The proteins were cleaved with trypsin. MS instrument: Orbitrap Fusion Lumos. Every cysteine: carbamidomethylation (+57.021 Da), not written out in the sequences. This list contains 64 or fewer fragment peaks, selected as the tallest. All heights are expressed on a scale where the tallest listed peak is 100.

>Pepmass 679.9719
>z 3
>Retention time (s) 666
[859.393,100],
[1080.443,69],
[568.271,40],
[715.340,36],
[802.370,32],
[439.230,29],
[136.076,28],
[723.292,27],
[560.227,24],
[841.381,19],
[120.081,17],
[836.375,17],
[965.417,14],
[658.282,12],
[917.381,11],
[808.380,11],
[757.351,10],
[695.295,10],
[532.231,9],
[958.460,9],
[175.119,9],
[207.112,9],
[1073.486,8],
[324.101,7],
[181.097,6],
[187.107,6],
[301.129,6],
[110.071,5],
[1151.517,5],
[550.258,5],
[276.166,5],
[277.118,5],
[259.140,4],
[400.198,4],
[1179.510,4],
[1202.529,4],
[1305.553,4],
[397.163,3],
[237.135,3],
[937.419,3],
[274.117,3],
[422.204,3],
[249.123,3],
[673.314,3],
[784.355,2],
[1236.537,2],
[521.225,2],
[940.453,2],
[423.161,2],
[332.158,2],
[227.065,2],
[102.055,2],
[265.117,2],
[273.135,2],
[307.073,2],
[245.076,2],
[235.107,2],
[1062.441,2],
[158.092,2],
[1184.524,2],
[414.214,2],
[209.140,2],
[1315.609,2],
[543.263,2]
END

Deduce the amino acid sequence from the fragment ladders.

The precursor ion at m/z 679.9719 carries charge 3+, so its neutral mass is 2036.894 Da.

y ions: C-terminus first, starting mass water plus a proton (19.018):
y1 175.119: +156.101 = R
y2 276.166: +101.047 = T
y3 439.230: +163.064 = Y
y4 568.271: +129.041 = E
y5 715.340: +147.069 = F
y6 802.370: +87.030 = S
y7 859.393: +57.023 = G
y8 958.460: +99.067 = V
y9 1073.486: +115.026 = D
y10 1202.529: +129.043 = E
y11 1315.609: +113.080 = L/I
Between the last y ion and the whole peptide (MH+): 722.29 = a gap (residues unknown)

b-ion ladder, read starting at the N-terminus, from a single proton (1.007):
b2 324.101: +323.094 = possibly C(+57.02) + Y
b4 560.227: +236.126 = possibly H + V
b5 723.292: +163.065 = Y
b6 836.375: +113.083 = L/I
b7 965.417: +129.042 = E
b8 1080.443: +115.026 = D
b9 1179.510: +99.067 = V
b10 1236.537: +57.027 = G

Putting the steps together: [323.094][236.126]YLEDVGSFEYTR. This is not a full sequence. Each L may be isoleucine.

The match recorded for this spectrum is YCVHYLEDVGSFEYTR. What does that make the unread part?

YC(cam) accounts for the 323.094 gap (calc. 323.094).
VH accounts for the 236.126 gap (calc. 236.127).
Calculated mass 2036.894 Da; observed 2036.894 Da.

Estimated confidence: almost certain
Interpreted peaks:
m/z 175.119: y1
m/z 276.166: y2
m/z 439.230: y3
m/z 568.271: y4
m/z 715.340: y5
m/z 802.370: y6
m/z 859.393: y7
m/z 958.460: y8
m/z 1073.486: y9
m/z 1202.529: y10
m/z 1315.609: y11
m/z 324.101: b2
m/z 560.227: b4
m/z 723.292: b5
m/z 836.375: b6
m/z 965.417: b7
m/z 1080.443: b8
m/z 1179.510: b9
m/z 1236.537: b10
m/z 158.092: y1-NH3
m/z 259.140: y2-NH3
m/z 422.204: y3-NH3
m/z 550.258: y4-H2O
m/z 784.355: y6-H2O
m/z 841.381: y7-H2O
m/z 940.453: y8-H2O
m/z 1184.524: y10-H2O
m/z 1062.441: b8-H2O
m/z 1305.553: b11-H2O
m/z 532.231: a4
m/z 695.295: a5
m/z 808.380: a6
m/z 937.419: a7
m/z 1151.517: a9
m/z 207.112: SF-CO internal
m/z 209.140: VH-CO internal
m/z 227.065: ED-H2O internal
m/z 235.107: SF internal
m/z 237.135: VH internal
m/z 245.076: ED internal
m/z 249.123: FE-CO internal
m/z 265.117: YT internal
m/z 273.135: HY-CO internal
m/z 277.118: FE internal
m/z 301.129: HY internal
m/z 397.163: CVH internal
m/z 400.198: VHY internal
m/z 414.214: HYL internal
m/z 521.225: YLED internal
m/z 102.055: immonium E
m/z 110.071: immonium H
m/z 120.081: immonium F
m/z 136.076: immonium Y